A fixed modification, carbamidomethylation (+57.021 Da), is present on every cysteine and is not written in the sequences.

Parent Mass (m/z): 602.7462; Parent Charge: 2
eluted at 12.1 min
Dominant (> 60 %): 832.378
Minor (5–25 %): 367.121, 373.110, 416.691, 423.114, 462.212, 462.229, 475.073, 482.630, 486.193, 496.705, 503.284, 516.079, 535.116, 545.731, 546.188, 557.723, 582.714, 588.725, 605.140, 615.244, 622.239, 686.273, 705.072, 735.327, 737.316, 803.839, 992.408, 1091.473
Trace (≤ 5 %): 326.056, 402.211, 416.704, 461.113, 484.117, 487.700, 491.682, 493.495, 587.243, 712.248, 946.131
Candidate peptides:
* DPCPLCDEAK (99%)
Formula: C48H77N13O19S2
Calculated monoisotopic mass: 1203.4900 Da
Matched intensity: 56%
Bonds covered: 5 of 9
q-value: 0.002
Neutral mass: 1203.478 Da
Peak labels:
b3	373.11
y7(2+)	416.70
y4	462.21
PLCD internal	486.19
y8-H2O(2+)	487.70
y8(2+)	496.71
y5	622.24
PLCDEA internal	686.27
y6	735.33
y7	832.38
y8	992.41

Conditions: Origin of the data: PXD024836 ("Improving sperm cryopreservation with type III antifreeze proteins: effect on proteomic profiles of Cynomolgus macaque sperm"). Sample details: organism: Macaca fascicularis; material: sperm. Digestion: trypsin. Instrument for these spectra: timsTOF Pro.